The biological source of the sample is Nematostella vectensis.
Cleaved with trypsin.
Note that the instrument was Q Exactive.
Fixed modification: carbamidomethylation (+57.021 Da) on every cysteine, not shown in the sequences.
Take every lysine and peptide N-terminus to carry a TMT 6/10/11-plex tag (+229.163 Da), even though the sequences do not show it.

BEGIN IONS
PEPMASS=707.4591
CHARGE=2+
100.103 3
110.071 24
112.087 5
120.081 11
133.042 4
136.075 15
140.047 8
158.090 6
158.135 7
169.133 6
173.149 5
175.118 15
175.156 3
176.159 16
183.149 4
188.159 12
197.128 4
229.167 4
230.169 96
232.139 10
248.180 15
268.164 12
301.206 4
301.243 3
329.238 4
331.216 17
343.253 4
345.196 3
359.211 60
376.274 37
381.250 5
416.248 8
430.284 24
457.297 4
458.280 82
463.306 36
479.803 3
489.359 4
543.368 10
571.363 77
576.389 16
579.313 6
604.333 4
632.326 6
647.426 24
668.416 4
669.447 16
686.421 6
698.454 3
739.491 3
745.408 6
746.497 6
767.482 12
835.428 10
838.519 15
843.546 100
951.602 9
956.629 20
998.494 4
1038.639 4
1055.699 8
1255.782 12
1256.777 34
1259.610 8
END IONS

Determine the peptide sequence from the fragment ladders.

Neutral mass 1412.904 Da (precursor m/z 707.4591, 2+).

y ladder, read from the C-terminal end, beginning with water plus a proton (19.018):
y1 376.274: +357.256 = K(+229.16)
y2 463.306: +87.032 = S
y3 576.389: +113.083 = L/I
y4 647.426: +71.037 = A
y5 746.497: +99.071 = V
y6 843.546: +97.049 = P
y7 956.629: +113.083 = L/I
y8 1055.699: +99.070 = V
Beyond the last y ion, up to the whole peptide (MH+): 358.21 = E with the terminal +229.16

b series (read from the N-terminus; start 1.007, a proton):
b1 359.211: +358.204 = E with the terminal +229.16
b2 458.280: +99.069 = V
b3 571.363: +113.083 = L/I
b4 668.416: +97.053 = P
b5 767.482: +99.066 = V
b6 838.519: +71.037 = A
b7 951.602: +113.083 = L/I
b8 1038.639: +87.037 = S
Interval from the last b ion to the full peptide (MH+ less H2O): 357.26 = K(+229.16)

The assignment is EVLPVAISK, and calculation gives its mass as 1412.901 Da. The mass differences alone cannot distinguish L from I.

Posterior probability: 0.99
Interpreted peaks:
y1: 376.274
y2: 463.306
y3: 576.389
y4: 647.426
y5: 746.497
y6: 843.546
y7: 956.629
y8: 1055.699
b1: 359.211
b2: 458.280
b3: 571.363
b4: 668.416
b5: 767.482
b6: 838.519
b7: 951.602
b8: 1038.639
a1: 331.216
a2: 430.284
a3: 543.368
a5: 739.491
parent-H2O++: 698.454
int. PV-CO: 169.133
int. PV: 197.128
int. PVA: 268.164
int. LPVA: 381.250
intact tag: 230.169